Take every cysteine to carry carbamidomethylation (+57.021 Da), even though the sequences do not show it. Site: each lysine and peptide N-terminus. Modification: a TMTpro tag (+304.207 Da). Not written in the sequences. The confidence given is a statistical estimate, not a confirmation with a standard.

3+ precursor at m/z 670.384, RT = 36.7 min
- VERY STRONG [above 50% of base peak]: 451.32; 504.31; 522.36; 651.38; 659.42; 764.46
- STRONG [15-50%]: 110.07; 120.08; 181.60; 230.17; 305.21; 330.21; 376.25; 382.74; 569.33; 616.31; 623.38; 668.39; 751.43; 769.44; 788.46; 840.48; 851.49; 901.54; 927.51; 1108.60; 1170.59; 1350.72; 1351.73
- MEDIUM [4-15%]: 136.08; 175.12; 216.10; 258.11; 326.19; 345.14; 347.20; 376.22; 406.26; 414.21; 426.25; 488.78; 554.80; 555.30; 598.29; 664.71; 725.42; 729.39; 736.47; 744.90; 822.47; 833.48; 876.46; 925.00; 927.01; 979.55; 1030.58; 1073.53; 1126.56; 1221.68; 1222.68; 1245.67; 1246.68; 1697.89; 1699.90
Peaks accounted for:
mz,ion
451.32,y1 +K
522.36,y2 +A
659.42,y3 +H
330.21,y3^2
788.46,y4 +E
901.54,y5 +L
1030.58,y6 +E
1245.67,y8 +SQ
376.25,b1 +A
504.31,b2 +Q
651.38,b3 +F
764.46,b4 +L
851.49,b5 +S
979.55,b6 +Q
1108.60,b7 +E
1221.68,b8 +L
1350.72,b9 +E
833.48,b5-H2O
623.38,a3
736.47,a4
664.71,p-NH3^3
216.10,int(SQ)
258.11,int(QE)
345.14,int(SQE)
110.07,imm(H)
120.08,imm(F)
305.21,tag ion
1222.68,b8 M+1
1246.68,y8 M+1
1351.73,b9 M+1
Top hit: AQFLSQELEHAK [0.99]
PTMs: only the fixed ones
Elemental formula: C78[13C]14H147N19[15N]4O26
Intensity explained: 62%
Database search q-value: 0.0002
Protein: Filamin A-interacting protein 1-like (Filip1l, Q6P6L0)
Residues: 668-679
Neutral mass: 2008.130 Da

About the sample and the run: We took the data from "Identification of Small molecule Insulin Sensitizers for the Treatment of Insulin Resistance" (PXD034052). Source organism: Mus musculus. Recorded for this sample: multiplex: pooled TMTpro-16plex channels of mixed experimental conditions. Protease used: trypsin. The measurements used Orbitrap Eclipse as the mass spectrometer and HCD for fragmentation.